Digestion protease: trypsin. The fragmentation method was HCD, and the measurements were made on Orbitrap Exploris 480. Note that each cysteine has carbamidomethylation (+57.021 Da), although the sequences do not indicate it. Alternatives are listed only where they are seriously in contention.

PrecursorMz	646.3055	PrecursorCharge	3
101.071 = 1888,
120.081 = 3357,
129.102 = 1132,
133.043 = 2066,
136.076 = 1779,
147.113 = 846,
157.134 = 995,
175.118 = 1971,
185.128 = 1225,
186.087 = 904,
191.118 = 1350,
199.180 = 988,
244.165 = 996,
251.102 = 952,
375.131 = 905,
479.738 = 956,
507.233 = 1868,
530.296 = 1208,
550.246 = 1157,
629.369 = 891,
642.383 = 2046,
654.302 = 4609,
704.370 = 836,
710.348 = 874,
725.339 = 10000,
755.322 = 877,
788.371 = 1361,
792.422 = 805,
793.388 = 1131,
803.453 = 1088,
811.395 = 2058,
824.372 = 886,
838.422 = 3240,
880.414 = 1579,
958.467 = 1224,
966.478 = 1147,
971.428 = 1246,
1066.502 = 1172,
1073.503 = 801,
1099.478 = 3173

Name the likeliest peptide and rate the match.
1. LGLHSSDTCQIAFNSMR	99%

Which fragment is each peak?
175.118: y1 | 507.233: y4 | 654.302: y5 | 725.339: y6 | 838.422: y7 | 966.478: y8 | 710.348: b7 | 811.395: b8 | 971.428: b9 | 1099.478: b10 | 550.246: b10++ | 793.388: b8-H2O | 157.134: internal-IA-CO | 185.128: internal-IA | 101.071: immonium Q | 120.081: immonium F | 133.043: immonium C(cam)